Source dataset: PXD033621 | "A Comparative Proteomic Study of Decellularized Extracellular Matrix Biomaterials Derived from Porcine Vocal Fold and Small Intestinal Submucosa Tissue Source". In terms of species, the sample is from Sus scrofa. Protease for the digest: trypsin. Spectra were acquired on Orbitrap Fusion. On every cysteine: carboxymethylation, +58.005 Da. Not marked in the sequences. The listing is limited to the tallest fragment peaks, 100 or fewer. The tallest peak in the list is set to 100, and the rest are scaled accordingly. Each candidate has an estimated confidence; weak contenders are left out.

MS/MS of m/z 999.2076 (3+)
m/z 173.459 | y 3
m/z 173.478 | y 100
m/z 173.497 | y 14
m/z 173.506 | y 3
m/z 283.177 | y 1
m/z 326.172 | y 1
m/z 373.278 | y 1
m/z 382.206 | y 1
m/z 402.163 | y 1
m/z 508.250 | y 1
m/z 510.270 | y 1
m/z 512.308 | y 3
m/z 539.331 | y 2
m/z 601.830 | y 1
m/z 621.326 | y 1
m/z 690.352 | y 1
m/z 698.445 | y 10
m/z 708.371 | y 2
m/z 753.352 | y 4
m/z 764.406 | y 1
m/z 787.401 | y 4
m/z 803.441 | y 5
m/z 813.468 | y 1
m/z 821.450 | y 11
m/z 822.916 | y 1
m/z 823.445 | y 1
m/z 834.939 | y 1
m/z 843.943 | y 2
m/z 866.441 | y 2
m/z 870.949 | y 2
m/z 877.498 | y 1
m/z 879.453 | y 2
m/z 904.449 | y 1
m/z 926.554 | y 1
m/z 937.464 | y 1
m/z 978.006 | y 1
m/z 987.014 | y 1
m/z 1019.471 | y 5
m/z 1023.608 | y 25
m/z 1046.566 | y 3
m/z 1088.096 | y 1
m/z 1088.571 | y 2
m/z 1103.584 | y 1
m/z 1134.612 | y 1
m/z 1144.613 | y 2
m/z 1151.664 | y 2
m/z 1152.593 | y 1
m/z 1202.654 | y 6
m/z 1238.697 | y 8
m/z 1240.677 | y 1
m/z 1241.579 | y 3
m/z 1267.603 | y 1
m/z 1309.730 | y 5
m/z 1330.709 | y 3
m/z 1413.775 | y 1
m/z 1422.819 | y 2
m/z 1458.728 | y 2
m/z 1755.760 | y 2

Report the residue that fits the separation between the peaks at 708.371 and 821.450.
Subtraction gives 113.079, which matches the residue mass of leucine or isoleucine (L/I) (113.084).

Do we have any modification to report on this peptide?
None to report.

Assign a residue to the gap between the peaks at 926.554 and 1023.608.
The residue mass of proline (P) is 97.053, which matches the gap of 97.054.

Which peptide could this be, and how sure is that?
LQEHLSLPQGVQQDIASQPLDPEVLLK
Match confidence: high, 99%

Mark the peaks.
373.278 -> y3; 698.445 -> y6; 813.468 -> y7; 926.554 -> y8; 1023.608 -> y9; 512.308 -> y9++; 1151.664 -> y10; 1238.697 -> y11; 1309.730 -> y12; 1422.819 -> y13; 1088.096 -> y20++; 508.250 -> b4; 708.371 -> b6; 821.450 -> b7; 1046.566 -> b9; 1103.584 -> b10; 1202.654 -> b11; 601.830 -> b11++; 1330.709 -> b12; 787.401 -> b14++; 843.943 -> b15++; 879.453 -> b16++; 987.014 -> b18++; 690.352 -> b6-H2O; 803.441 -> b7-H2O; 834.939 -> b15-H2O++; 870.949 -> b16-NH3++; 978.006 -> b18-H2O++; 326.172 -> internal PLD; 382.206 -> internal PQGV; 510.270 -> internal PQGVQ
Probably co-isolated: SGDAAIVDMVPGKPMCVESFSDYPPLGR (3+), giving 402.163 -> b5; 539.331 -> y5; 904.449 -> y8; 1755.760 -> y15